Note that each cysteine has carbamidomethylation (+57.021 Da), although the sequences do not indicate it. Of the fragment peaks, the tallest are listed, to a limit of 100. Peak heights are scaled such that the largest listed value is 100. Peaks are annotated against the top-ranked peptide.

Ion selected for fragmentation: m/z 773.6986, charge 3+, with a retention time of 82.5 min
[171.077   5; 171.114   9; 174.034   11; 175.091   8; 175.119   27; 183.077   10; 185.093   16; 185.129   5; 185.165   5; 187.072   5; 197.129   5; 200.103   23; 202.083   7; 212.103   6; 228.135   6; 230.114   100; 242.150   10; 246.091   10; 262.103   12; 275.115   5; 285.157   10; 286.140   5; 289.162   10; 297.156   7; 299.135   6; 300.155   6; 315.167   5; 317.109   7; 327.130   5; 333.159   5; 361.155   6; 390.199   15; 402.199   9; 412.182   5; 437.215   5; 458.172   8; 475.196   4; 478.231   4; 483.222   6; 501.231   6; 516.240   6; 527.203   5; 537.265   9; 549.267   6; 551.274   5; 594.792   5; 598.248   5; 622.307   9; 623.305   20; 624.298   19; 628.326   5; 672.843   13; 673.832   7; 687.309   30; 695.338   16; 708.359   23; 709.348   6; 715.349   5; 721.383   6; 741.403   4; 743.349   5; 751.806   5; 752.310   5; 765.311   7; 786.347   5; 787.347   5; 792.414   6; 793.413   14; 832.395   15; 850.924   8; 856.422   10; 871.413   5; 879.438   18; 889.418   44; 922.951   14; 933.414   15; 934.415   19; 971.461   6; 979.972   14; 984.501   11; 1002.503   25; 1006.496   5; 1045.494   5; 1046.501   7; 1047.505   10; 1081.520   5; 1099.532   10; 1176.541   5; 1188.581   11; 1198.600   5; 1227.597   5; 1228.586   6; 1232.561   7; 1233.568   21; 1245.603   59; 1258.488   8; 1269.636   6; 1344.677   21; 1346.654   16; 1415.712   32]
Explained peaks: 262.103 [y2] | 390.199 [y3] | 537.265 [y4] | 624.298 [y5] | 695.338 [y6] | 832.395 [y7] | 889.418 [y8] | 1002.503 [y9] | 1188.581 [y10] | 594.792 [y10^2] | 1245.603 [y11] | 623.305 [y11^2] | 1344.677 [y12] | 672.843 [y12^2] | 1415.712 [y13] | 708.359 [y13^2] | 793.413 [y15^2] | 850.924 [y16^2] | 879.438 [y17^2] | 922.951 [y18^2] | 979.972 [y19^2] | 1045.494 [y20^2] | 230.114 [b3] | 361.155 [b4] | 475.196 [b5] | 871.413 [y8-H2O] | 1227.597 [y11-H2O] | 1228.586 [y11-NH3] | 971.461 [y19-NH3^2] | 212.103 [b3-H2O] | 458.172 [b5-NH3] | 333.159 [a4] | 171.114 [internal-GI] | 185.129 [internal-IA] | 202.083 [internal-NS] | 228.135 [internal-AVG] | 242.150 [internal-GIA] | 246.091 [internal-MN] | 286.140 [internal-DGI] | 317.109 [internal-SGDG] | 478.231 [internal-SFKD]
Proposed peptide: TGAMNSGDGIAVGWLGHASFKDQ - firm
Elemental formula: C100H151N29O33S; Theoretical neutral mass: 2318.0750 Da; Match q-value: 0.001; Measured neutral mass: 2318.074 Da; Residues whose order the peaks leave open: T1-A3, G9-I10, D22-Q23

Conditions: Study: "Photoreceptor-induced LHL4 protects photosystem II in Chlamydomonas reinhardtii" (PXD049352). The sample was taken from Chlamydomonas reinhardtii. Mildly lysed cells crosslinked with DMTMM, thylakoids purified and separated by BN-PAGE; LHL4 bands excised, re-crosslinked, in-gel digested; 180 min LC gradient, Orbitrap Exploris 480, stepped HCD, charge 3-8. The proteins were cleaved with trypsin. Mass spectrometer used: Orbitrap Exploris 480.